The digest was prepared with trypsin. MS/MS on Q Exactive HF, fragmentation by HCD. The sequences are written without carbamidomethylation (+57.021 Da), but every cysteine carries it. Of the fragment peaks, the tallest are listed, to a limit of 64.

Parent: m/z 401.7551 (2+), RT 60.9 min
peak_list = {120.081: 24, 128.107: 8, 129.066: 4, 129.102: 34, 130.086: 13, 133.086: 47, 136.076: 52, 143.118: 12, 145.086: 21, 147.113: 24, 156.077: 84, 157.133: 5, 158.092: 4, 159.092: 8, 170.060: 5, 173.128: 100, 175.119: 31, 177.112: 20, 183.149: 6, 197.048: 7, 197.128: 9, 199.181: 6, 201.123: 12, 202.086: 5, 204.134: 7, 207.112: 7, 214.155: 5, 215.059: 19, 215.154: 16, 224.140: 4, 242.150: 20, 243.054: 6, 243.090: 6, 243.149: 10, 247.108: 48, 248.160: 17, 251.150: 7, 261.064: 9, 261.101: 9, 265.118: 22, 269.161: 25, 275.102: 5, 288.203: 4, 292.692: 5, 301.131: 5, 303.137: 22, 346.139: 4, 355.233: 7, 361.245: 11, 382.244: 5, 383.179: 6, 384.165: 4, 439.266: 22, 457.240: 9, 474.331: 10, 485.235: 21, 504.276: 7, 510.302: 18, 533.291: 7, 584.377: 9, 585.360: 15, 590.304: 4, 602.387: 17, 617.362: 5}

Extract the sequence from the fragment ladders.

The neutral mass of the precursor (m/z 401.7551, 2+) is 801.496 Da.

The y ladder begins at 19.018 (water plus a proton) and is read from the C-terminus:
y1 147.113: +128.095 = K
y2 248.160: +101.047 = T
y3 361.245: +113.085 = L/I
y4 474.331: +113.086 = L/I
y5 602.387: +128.056 = Q
MH+ exceeds the last y ion by 200.12, corresponding to a gap that may be L/I + S, or T + V (this step gives no order)

So far the sequence reads <gap 200.12>QLLTK, with masses in place of the unread parts. I and L are not distinguished.

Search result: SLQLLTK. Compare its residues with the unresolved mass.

SL accounts for the 200.12 gap (calc. 200.116).
Its calculated mass is 801.496 Da, and the precursor gives 801.496.

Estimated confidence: probable
Matched peaks:
147.113: y1
248.160: y2
361.245: y3
474.331: y4
602.387: y5
201.123: b2
129.102: y1-H2O
130.086: y1-NH3
584.377: y5-H2O
585.360: y5-NH3
292.692: y5-H2O^2
173.128: a2
355.233: int LQL